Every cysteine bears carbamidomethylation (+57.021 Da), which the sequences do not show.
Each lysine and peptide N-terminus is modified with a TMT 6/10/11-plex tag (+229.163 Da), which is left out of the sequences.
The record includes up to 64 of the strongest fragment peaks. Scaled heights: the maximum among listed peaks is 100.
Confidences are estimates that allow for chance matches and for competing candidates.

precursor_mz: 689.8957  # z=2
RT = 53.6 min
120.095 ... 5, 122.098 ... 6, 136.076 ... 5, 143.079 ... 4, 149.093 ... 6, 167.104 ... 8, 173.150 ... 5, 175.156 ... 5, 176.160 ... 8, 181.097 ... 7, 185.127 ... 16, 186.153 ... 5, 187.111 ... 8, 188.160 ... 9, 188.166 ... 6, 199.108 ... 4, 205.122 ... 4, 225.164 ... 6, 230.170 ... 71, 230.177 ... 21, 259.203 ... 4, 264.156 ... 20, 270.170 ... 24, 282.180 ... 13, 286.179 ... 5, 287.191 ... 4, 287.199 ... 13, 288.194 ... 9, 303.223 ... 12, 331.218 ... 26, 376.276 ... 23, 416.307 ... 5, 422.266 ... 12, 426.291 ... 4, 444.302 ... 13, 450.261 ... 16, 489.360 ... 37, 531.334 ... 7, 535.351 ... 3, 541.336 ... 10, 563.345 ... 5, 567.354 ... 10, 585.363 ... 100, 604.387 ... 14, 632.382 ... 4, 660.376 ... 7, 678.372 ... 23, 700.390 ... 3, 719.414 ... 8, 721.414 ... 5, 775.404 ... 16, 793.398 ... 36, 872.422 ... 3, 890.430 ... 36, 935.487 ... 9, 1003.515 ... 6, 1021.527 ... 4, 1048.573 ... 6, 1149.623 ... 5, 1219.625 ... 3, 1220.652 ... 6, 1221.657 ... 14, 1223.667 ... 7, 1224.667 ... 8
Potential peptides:
- TLSEDDLK: 99%
Elemental formula: C54[13C]8H105N11[15N]2O21
Intensity explained: 38%
Bonds covered: 7 of 7
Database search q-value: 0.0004
From protein: Myosin light chain kinase, smooth muscle (MYLK, Q15746)
Position in protein: 909-916
Taxon: Homo sapiens
Observed mass: 1377.777 Da
Annotation: 376.28 (y1), 489.36 (y2), 604.39 (y3), 719.41 (y4), 935.49 (y6), 1048.57 (y7), 331.22 (b1), 444.30 (b2), 531.33 (b3), 660.38 (b4), 775.40 (b5), 890.43 (b6), 1003.52 (b7), 426.29 (b2-H2O), 872.42 (b6-H2O), 303.22 (a1), 416.31 (a2), 632.38 (a4), 230.17 (whole tag)

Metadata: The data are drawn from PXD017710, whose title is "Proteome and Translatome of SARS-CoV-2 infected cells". Sample species: Homo sapiens. Sample conditions: run type: fraction series; material: cells; fraction: 2. The protein sample was treated with trypsin for digestion. Instrument used: Q Exactive HF. Fragmentation used: HCD.